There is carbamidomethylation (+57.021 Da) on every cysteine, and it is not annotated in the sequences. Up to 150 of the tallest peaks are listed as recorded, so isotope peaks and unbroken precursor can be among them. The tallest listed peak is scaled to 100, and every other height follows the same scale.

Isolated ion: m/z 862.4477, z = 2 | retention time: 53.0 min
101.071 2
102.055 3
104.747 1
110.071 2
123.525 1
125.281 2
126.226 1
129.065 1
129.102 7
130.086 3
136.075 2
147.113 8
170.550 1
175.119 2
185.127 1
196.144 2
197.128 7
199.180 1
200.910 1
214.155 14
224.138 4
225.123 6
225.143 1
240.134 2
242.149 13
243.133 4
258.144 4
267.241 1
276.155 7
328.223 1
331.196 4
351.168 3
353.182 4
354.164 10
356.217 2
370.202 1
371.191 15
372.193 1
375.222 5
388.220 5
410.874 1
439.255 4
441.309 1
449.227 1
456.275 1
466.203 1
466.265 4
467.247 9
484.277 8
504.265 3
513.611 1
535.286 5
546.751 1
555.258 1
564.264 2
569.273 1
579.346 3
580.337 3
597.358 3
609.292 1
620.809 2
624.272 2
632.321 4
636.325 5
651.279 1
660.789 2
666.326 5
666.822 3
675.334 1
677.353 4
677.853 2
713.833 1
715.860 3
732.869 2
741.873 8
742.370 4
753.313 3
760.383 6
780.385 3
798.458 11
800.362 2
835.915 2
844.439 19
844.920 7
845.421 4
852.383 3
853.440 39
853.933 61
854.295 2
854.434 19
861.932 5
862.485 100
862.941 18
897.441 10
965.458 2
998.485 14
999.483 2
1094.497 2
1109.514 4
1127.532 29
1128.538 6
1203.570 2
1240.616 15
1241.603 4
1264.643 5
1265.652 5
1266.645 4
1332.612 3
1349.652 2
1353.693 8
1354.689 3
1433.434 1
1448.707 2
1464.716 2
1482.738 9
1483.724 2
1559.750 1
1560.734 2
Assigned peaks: 147.113 y1 +K, 276.155 y2 +E, 375.222 y3 +V, 504.265 y4 +E, 632.321 y5 +Q, 760.383 y6 +Q, 897.441 y7 +H, 449.227 y7++, 998.485 y8 +T, 1127.532 y9 +E, 564.264 y9++, 1240.616 y10 +I, 620.809 y10++, 1353.693 y11 +L, 677.353 y11++, 1482.738 y12 +E, 741.873 y12++, 242.149 b2 +QL, 371.191 b3 +E, 484.277 b4 +L, 597.358 b5 +I, 1349.652 b11, 675.334 b11++, 129.102 y1-H2O, 130.086 y1-NH3, 258.144 y2-H2O, 1109.514 y9-H2O, 555.258 y9-H2O++, 1464.716 y12-H2O, 732.869 y12-H2O++, 224.138 b2-H2O, 225.123 b2-NH3, 353.182 b3-H2O, 354.164 b3-NH3, 466.265 b4-H2O, 467.247 b4-NH3, 579.346 b5-H2O, 580.337 b5-NH3, 666.326 b11-H2O++, 715.860 b12-H2O++, 1559.750 b13-H2O, 1560.734 b13-NH3, 780.385 b13-H2O++, 101.071 a1, 214.155 a2, 853.440 p-H2O++, 853.933 p-NH3++, 243.133 internal LE, 356.217 internal LEL, 102.055 imm. E, 110.071 imm. H, 225.143 b2-H2O M+1, 372.193 b3 M+1, 666.822 b11-H2O++ M+1, 677.853 y11++ M+1, 742.370 y12++ M+1, 854.434 p-NH3++ M+1, 999.483 y8 M+1, 1128.538 y9 M+1, 1354.689 y11 M+1
First choice: QLELIETHQQEVEK
Chance of being right: 99%
Mods: none
Theoretical neutral mass: 1722.8788 Da
Mass error: +1.2 ppm
Intensity explained: 61%
Cleavages seen: 12 of 13
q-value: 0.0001
Protein: Nucleoporin NSP1-like C-terminal domain-containing protein (AXG93_1052s1190, A0A176VWN8)
Organism: Marchantia polymorpha
Order not fixed by the main ion series: Q1-L2

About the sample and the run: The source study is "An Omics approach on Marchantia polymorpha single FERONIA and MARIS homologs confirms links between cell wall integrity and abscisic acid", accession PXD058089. Sample source (organism): Marchantia polymorpha. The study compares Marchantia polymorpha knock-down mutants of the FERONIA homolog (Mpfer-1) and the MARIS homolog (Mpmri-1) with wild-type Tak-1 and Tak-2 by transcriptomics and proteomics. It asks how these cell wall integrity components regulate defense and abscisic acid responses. Recorded for this sample: run type: fraction series; material: thallus with rhizoids; pooled conditions: Tak-1, Tak-2, Mpfer-1, Mpmri-1; extract: strong cation exchange fractionation; fraction: SCX fraction 7. Enzyme used for proteolysis: trypsin. How were the spectra acquired? On Q Exactive Plus, using HCD.